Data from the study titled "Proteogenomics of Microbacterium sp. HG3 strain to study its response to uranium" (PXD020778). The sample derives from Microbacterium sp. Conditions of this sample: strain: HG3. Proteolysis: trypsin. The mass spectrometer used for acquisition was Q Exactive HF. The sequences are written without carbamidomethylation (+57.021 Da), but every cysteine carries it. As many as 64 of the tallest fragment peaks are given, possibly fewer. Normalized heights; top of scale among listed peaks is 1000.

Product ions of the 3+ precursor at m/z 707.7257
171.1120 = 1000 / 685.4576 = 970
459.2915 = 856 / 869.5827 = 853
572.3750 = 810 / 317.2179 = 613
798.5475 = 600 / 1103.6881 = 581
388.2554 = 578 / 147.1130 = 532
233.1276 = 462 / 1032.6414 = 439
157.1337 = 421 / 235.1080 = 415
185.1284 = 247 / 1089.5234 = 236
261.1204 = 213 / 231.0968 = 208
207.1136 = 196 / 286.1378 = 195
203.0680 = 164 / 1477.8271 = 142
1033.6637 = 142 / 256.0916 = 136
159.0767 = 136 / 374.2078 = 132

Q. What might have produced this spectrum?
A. {"GIDSASNPYLAYALLLAAGLK": "99%"}

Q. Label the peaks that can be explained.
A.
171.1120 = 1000 b2 / 685.4576 = 970 y7
459.2915 = 856 y5 / 869.5827 = 853 y9
572.3750 = 810 y6 / 317.2179 = 613 y3
798.5475 = 600 y8 / 1103.6881 = 581 y11
388.2554 = 578 y4 / 147.1130 = 532 y1
233.1276 = 462 ? / 1032.6414 = 439 y10
157.1337 = 421 internal LA-CO / 235.1080 = 415 internal AY
185.1284 = 247 internal LA / 1089.5234 = 236 b11
261.1204 = 213 ? / 231.0968 = 208 ?
207.1136 = 196 internal AY-CO / 286.1378 = 195 b3
203.0680 = 164 internal DS / 1477.8271 = 142 ?
1033.6637 = 142 ? / 256.0916 = 136 ?
159.0767 = 136 internal SA / 374.2078 = 132 internal PYL

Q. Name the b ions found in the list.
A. b2, b3 and b11.

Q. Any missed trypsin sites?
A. None.